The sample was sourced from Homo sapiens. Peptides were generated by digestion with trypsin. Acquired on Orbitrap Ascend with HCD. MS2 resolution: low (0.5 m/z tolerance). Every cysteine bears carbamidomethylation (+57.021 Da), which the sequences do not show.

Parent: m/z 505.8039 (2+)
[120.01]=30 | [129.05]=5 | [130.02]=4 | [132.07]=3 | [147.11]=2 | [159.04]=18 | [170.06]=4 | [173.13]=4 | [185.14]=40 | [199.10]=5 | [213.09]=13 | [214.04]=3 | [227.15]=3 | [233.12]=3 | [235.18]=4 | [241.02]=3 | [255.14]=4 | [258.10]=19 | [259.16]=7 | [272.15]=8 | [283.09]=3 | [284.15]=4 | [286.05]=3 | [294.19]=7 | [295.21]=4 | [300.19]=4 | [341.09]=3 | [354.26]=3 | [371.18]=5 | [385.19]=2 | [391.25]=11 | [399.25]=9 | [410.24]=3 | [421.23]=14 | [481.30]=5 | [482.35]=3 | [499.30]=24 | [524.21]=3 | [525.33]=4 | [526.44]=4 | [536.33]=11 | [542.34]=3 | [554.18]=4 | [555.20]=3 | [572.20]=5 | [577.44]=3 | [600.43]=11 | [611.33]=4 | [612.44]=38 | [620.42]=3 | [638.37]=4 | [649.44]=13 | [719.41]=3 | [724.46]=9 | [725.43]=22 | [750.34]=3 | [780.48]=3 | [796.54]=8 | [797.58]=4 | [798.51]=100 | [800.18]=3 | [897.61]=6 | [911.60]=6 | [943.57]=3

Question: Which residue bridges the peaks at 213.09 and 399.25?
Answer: The peaks are 186.16 apart, matching tryptophan (W) with residue mass 186.08.

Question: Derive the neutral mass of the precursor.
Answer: Take the m/z, subtract 1.00728, multiply what remains by 2, and you get 1009.593 Da.

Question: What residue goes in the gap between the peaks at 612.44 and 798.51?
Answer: The residue matching the gap of 186.07 is tryptophan (W), residue mass 186.08.

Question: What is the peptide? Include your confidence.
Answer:
1. VIWLQSVR[Label:13C(6)15N(4)] (almost certain, 99%)

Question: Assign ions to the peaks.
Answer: 159.04 [immonium W]; 185.14 [y1 or a2]; 213.09 [b2]; 284.15 [y2]; 354.26 [y3-NH3]; 399.25 [b3]; 481.30 [y4-H2O]; 499.30 [y4]; 612.44 [y5]; 780.48 [y6-H2O]; 798.51 [y6]; 911.60 [y7]

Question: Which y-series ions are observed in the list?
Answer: y2, y4, y5, y6 and y7.

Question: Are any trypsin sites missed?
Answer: Zero missed sites.

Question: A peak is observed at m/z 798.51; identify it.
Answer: The annotation at m/z 798.51 is y6, which stands for the last 6 residues (WLQSVR), charge 1+.

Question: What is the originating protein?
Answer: Chaperone Ric-8A (RIC8A, Q9NPQ8), residues 64 to 71.